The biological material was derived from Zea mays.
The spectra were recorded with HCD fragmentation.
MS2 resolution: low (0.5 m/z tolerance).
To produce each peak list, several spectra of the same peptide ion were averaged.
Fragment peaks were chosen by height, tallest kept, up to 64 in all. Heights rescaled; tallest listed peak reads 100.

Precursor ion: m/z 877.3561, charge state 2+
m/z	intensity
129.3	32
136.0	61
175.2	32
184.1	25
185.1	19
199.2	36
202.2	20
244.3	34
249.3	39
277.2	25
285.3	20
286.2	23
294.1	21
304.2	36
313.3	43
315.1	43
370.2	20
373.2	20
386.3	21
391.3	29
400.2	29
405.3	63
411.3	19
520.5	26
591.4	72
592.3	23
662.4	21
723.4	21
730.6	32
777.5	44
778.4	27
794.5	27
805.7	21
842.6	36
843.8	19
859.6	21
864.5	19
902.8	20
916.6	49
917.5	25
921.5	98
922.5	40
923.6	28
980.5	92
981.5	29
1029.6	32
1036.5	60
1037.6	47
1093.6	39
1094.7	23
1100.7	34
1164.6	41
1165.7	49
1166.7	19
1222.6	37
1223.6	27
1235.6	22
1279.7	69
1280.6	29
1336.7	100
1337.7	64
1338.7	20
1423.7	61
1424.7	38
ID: GGSESGGGEDGSWWTER
How sure: firm
Calculated monoisotopic mass: 1752.6976 Da
Bonds covered: 14 of 16
Fragment matches:
1336.7 → y(12)
921.5 → y(7)
591.4 → y(4)
1279.7 → y(11)
1337.7 → y(12) M+1
405.3 → y(3)
1423.7 → y(13)
1036.5 → y(8)
1165.7 → y(9)
1037.6 → y(8) M+1
777.5 → y(5)
313.3 → b(4)-H2O
922.5 → y(7) M+1
1424.7 → y(13) M+1
1222.6 → y(10)
304.2 → y(2)
175.2 → y(1)
1280.6 → y(11) M+1
400.2 → b(5)-H2O
778.4 → y(5) M+1
1223.6 → y(10) M+1
184.1 → b(3)-H2O
286.2 → y(2)-H2O
592.3 → y(4) M+1
202.2 → b(3)
864.5 → y(6)
1166.7 → y(9) M+1